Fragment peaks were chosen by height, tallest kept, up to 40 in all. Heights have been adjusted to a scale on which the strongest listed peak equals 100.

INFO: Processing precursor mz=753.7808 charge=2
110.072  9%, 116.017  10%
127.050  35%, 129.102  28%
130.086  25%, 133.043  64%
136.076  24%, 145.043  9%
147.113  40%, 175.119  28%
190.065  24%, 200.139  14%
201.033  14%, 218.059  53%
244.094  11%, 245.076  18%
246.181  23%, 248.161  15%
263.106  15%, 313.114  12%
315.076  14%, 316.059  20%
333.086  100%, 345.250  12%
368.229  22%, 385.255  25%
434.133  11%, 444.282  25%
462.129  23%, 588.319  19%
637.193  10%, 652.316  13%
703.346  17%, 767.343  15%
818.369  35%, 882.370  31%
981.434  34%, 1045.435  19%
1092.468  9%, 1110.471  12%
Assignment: C[+57.0215]GDEYDDC[+57.0215]M[+15.9949]VVK 99%
PTMs: carbamidomethylation on C1, carbamidomethylation on C8 and oxidation on M9
Monoisotopic mass: 1505.5473 Da
Error: -0.1 ppm
Matched intensity: 70%
Bonds covered: 9 of 11
Protein match: Uncharacterized protein LOC118276642 (LOC118276642, A0A9R0DYB3)
Location: 393-404
Taxon: Spodoptera frugiperda
Matched peaks: [(147.113, "y1"), (246.181, "y2"), (345.250, "y3"), (652.316, "y5"), (767.343, "y6"), (882.370, "y7"), (1045.435, "y8"), (218.059, "b2"), (333.086, "b3"), (462.129, "b4"), (129.102, "y1-H2O"), (130.086, "y1-NH3"), (588.319, "y5-CH4SO"), (703.346, "y6-CH4SO"), (818.369, "y7-CH4SO"), (981.434, "y8-CH4SO"), (1110.471, "y9-CH4SO"), (315.076, "b3-H2O"), (133.043, "a1"), (190.065, "a2"), (434.133, "a4"), (245.076, "internal DE"), (136.076, "immonium Y")]

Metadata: Species in the dataset: Spodoptera frugiperda and Trichoplusia ni. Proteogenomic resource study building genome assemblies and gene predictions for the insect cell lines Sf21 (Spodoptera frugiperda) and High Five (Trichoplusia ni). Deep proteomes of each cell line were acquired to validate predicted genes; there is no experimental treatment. Peptides were produced with trypsin as the protease. Processing: isotope clusters collapsed and converted to charge 1; other peaks left as measured.